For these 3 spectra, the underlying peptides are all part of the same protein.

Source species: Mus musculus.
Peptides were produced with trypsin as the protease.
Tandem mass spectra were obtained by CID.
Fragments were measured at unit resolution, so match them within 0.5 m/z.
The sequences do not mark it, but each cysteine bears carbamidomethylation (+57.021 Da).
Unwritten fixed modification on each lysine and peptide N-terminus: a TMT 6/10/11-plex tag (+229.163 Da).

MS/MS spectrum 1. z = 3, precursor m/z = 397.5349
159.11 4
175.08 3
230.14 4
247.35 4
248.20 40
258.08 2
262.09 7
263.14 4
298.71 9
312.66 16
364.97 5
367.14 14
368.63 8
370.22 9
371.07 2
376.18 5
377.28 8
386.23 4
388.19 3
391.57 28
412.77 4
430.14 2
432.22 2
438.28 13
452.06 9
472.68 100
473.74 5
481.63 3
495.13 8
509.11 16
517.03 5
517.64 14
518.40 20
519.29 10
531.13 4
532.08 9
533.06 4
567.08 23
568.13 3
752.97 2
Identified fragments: 175.08: y1, 452.06: y3, 567.08: y4, 377.28: y5^2+, 412.77: y6^2+, 367.14: b1, 438.28: b2, 312.66: b3^2+, 370.22: b4^2+, 509.11: b6^2+, 391.57: precursor-H2O^3+, 159.11: immonium W, 568.13: y4 M+1
Best hit: HAWDNYR
Assignment confidence: 0.98

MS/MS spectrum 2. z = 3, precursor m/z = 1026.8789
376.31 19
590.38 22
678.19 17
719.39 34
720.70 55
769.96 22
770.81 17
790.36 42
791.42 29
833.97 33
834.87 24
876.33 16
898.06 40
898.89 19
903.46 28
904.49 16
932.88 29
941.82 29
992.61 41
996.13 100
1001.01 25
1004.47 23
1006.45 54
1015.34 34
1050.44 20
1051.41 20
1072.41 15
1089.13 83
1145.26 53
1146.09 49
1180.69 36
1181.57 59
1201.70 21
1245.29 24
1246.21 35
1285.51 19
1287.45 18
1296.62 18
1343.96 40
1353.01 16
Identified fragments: 376.31: y1, 590.38: y3, 719.39: y4, 790.36: y5, 903.46: y6, 1050.44: y7, 1004.47: y15^2+, 678.19: b4, 876.33: b6, 1072.41: b8, 720.70: b11^2+, 769.96: b12^2+, 833.97: b13^2+, 898.06: b14^2+, 941.82: b15^2+, 1015.34: b16^2+, 1145.26: b18^2+, 1180.69: b19^2+, 1245.29: b20^2+, 1296.62: a10, 932.88: b15-NH3^2+ or b15-H2O^2+, 904.49: y6 M+1
Best hit: DVYAPTPVHDDVQQSFFLAETLK
Assignment confidence: 0.99

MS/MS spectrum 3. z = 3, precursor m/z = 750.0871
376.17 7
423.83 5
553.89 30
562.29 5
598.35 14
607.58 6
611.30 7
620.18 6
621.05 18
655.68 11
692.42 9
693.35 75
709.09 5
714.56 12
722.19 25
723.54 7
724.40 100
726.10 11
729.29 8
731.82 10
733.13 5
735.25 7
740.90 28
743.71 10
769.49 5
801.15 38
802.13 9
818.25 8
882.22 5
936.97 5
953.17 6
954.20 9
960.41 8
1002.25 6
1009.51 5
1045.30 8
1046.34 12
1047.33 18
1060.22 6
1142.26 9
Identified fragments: 376.17: y1, 423.83: y3^2+, 724.40: y8^2+, 960.41: y14^2+, 936.97: b14^2+, 1009.51: b9-H2O, 553.89: y5^2+ or y11-H2O^3+
Best hit: VGVSGGDPEDMEIKK
Assignment confidence: 0.99

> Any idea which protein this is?
Mannosyl-oligosaccharide 1,2-alpha-mannosidase IB (Man1a2, P39098).

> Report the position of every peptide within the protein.
VGVSGGDPEDMEIKK (165-179), HAWDNYR (190-196), DVYAPTPVHDDVQQSFFLAETLK (576-598).

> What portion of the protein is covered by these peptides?
Out of 641 residues, 45; that is 7%.